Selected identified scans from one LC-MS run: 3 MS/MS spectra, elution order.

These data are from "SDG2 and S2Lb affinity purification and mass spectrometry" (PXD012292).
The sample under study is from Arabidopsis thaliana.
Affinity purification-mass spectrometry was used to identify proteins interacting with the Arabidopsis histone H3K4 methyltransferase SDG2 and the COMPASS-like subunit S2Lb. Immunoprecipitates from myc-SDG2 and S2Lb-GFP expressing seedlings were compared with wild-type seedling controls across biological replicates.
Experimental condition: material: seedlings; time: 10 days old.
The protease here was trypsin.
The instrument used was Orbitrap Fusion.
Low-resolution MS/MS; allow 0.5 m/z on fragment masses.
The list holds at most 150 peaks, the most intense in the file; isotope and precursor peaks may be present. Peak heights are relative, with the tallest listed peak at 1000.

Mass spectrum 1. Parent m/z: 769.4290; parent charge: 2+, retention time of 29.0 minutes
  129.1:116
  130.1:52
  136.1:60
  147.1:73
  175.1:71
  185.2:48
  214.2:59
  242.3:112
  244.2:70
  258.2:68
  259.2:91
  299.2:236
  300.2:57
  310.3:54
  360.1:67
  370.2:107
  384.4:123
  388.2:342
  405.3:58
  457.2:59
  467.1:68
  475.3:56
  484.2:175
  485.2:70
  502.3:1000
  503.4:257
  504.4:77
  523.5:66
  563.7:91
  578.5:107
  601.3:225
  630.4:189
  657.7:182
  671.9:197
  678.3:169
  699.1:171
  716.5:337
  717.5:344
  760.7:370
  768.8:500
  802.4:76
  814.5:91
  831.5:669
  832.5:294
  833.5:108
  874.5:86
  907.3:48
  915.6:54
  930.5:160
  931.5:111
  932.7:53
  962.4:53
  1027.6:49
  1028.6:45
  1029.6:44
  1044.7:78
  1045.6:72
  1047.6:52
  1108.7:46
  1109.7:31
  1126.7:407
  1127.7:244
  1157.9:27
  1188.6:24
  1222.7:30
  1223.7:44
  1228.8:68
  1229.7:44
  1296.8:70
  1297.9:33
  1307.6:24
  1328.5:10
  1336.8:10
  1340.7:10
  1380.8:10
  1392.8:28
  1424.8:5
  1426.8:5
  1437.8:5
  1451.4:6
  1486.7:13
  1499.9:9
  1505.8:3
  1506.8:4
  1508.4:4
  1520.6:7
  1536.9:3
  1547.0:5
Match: IQGIPHLRPSEYK [secure]
PTMs: none
Chemical formula: C70H112N20O19
Monoisotopic mass: 1536.8413 Da
Fragment ions:
129.1,y1-H2O
136.1,imm(Y)
147.1,y1
214.2,a2
242.3,b2
299.2,b3
310.3,y2
384.4,a4
563.7,y9^2+
760.7,prec-H2O^2+
874.5,y7-H2O
915.6,b8
1108.7,y9-H2O
1126.7,y9
1127.7,y9 iso1
1222.7,y10-NH3
1228.8,b11
1229.7,b11 iso1
1296.8,y11
1297.9,y11 iso1

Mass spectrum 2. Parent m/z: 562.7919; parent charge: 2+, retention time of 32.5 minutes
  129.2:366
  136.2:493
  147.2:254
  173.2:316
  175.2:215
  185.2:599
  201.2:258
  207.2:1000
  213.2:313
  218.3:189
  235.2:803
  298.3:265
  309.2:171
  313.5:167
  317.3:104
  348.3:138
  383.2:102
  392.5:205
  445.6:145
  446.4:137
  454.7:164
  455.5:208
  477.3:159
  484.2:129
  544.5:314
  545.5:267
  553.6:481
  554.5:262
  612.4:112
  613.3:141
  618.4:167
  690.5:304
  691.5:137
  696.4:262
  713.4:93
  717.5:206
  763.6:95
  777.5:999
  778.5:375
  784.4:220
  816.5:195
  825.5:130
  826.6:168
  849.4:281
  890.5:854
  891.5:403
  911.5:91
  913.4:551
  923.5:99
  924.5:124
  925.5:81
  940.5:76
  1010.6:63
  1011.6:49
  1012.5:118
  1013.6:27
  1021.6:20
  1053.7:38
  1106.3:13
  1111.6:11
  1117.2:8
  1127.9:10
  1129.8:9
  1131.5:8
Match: AYLSNVC(cam)VAK [secure]
PTMs: carbamidomethylation on C7
Chemical formula: C49H81N13O15S
Monoisotopic mass: 1123.5696 Da
Fragment ions:
129.2,y1-H2O
136.2,imm(Y)
147.2,y1
201.2,y2-NH3
207.2,a2
218.3,y2
235.2,b2
317.3,y3
348.3,b3
477.3,y4
553.6,prec-H2O^2+
690.5,y6
691.5,y6 iso1
777.5,y7
778.5,y7 iso1
890.5,y8
891.5,y8 iso1
1053.7,y9

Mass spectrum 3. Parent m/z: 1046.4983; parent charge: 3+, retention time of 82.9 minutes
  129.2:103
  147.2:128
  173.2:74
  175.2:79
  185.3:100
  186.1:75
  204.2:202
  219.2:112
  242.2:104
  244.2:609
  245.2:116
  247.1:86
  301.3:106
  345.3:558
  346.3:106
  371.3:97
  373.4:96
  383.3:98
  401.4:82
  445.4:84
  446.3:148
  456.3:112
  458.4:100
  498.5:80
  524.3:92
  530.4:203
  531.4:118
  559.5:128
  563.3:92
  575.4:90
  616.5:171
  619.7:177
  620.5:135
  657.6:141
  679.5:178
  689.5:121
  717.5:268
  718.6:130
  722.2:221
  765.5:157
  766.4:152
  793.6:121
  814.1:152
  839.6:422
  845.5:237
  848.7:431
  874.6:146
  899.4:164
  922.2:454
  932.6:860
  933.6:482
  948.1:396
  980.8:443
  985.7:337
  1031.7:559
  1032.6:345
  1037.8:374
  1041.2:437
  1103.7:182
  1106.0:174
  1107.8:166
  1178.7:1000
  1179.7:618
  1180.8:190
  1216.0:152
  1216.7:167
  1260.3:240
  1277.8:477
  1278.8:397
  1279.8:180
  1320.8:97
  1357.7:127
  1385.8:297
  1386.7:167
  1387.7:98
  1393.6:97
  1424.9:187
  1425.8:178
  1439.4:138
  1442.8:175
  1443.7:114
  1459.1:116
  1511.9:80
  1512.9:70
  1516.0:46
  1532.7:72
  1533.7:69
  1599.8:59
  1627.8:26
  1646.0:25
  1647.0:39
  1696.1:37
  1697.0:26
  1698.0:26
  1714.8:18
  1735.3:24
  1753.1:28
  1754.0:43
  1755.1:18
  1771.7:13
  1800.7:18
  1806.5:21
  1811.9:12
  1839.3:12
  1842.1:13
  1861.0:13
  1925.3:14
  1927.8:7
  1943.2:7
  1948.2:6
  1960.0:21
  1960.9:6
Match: C(cam)PEHQIGSVDDFGPSSFVFVSQTGTLTPK [secure]
PTMs: carbamidomethylation on C1
Chemical formula: C139H209N35O46S
Monoisotopic mass: 3136.4812 Da
Fragment ions:
129.2,y1-H2O
147.2,y1
173.2,y3^2+
244.2,y2
345.3,y3
383.3,b6^2+
458.4,y4
524.3,b4
559.5,y5
616.5,y6
717.5,y7
718.6,y7 iso1
722.2,b13^2+
765.5,b6
814.1,b15^2+
839.6,y16-H2O^2+
845.5,y8
848.7,y16^2+
922.2,b17-H2O^2+
932.6,y9
933.6,y9 iso1
980.8,b18^2+
1031.7,y10
1032.6,y10 iso1
1103.7,b20^2+
1178.7,y11
1179.7,y11 iso1
1277.8,y12
1278.8,y12 iso1
1385.8,b12
1386.7,b12 iso1
1424.9,y13
1425.8,y13 iso1
1442.8,b13
1443.7,b13 iso1
1511.9,y14
1512.9,y14 iso1
1696.1,y16
1697.0,y16 iso1
1753.1,y17
1960.0,b18
1960.9,b18 iso1